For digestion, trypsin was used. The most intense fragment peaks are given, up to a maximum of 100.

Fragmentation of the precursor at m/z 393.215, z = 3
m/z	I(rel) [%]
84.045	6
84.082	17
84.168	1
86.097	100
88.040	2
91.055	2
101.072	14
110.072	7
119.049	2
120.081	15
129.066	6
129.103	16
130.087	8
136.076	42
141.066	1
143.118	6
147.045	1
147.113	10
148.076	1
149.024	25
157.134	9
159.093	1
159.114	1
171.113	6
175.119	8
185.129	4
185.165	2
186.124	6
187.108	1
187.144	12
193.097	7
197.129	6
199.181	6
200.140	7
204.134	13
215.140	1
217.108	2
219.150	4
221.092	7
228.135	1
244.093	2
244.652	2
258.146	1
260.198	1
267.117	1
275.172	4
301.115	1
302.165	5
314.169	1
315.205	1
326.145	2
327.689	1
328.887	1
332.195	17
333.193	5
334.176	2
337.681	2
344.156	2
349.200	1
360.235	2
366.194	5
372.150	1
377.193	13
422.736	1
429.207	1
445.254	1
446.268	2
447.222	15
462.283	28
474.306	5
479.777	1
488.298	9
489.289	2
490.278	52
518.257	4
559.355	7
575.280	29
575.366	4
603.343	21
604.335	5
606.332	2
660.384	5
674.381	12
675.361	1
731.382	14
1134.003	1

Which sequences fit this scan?
RYGLIGAN[+0.9840]GAGK [99%]

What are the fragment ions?
147.113 [y1], 204.134 [y2], 275.172 [y3], 332.195 [y4], 447.222 [y5], 518.257 [y6], 575.280 [y7], 377.193 [b3], 490.278 [b4], 660.384 [b6], 129.103 [y1-18], 130.087 [y1-17], 186.124 [y2-18], 187.108 [y2-17], 258.146 [y3-17], 302.165 [b2-18], 349.200 [a3], 462.283 [a4], 101.072 [internal GA-28], 129.066 [internal GA], 143.118 [internal GL-28], 171.113 [internal GL], 193.097 [internal YG-28], 221.092 [internal YG], 244.093 [internal GAN[+0.9840]], 301.115 [internal GAN[+0.9840]G], 334.176 [internal YGL], 84.082 [imm. K-17], 86.097 [imm. L/I], 136.076 [imm. Y]